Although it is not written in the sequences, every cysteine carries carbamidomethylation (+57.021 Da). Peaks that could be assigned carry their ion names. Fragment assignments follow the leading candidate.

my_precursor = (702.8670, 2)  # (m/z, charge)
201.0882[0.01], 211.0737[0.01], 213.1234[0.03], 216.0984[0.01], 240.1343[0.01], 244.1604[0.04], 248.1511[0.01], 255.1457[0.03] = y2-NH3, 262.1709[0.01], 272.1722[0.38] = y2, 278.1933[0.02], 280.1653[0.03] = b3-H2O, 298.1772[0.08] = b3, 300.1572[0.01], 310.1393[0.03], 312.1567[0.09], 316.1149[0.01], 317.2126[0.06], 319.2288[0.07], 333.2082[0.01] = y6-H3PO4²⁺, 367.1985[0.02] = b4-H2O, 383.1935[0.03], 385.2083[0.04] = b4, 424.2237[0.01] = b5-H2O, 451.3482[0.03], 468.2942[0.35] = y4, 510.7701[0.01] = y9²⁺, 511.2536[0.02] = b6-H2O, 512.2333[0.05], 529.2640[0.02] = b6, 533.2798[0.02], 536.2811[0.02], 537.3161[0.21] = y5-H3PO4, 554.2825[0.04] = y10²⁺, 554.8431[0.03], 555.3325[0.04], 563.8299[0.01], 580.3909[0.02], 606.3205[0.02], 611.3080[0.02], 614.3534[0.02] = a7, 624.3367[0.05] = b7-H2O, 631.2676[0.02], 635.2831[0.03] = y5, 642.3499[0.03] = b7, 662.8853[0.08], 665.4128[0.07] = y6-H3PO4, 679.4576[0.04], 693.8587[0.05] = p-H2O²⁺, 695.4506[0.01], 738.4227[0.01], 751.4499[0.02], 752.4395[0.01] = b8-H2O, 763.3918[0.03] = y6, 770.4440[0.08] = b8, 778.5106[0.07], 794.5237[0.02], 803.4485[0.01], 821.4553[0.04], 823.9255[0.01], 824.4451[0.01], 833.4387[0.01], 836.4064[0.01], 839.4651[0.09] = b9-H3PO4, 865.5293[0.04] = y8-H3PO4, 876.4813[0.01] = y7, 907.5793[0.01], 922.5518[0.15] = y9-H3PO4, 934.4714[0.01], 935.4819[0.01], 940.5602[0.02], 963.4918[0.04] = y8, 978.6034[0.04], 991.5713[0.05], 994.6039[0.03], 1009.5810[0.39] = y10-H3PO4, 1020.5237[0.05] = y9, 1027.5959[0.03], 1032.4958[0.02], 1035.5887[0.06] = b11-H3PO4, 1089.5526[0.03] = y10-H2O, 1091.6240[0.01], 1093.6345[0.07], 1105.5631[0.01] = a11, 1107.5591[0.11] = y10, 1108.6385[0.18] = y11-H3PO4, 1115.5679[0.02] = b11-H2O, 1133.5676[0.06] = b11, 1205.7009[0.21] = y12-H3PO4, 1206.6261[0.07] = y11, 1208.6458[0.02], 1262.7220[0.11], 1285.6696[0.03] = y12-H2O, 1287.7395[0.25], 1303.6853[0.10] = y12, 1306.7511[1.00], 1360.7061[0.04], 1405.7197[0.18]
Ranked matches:
1. TPVSGSLKS[Phospho]PVPR: almost certain
PTMs: phosphorylation on S9 | Elemental formula: C58H102N17O21P | Theoretical neutral mass: 1403.7174 Da | Error: +1.5 ppm | Matched intensity: 52% | Bond coverage: 10 of 12 | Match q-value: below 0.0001 | Precursor neutral mass: 1403.719 Da

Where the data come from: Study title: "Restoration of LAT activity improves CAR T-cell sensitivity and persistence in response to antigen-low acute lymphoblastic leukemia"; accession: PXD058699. The biological material was derived from Homo sapiens. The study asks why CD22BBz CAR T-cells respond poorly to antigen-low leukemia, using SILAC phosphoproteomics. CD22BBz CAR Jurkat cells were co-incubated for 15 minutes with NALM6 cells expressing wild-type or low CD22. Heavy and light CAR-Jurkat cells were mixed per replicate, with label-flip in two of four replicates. The enzyme used for digestion was trypsin. Instrument = Q Exactive HF-X. Charge deconvolution was applied to those fragments whose charge was readable.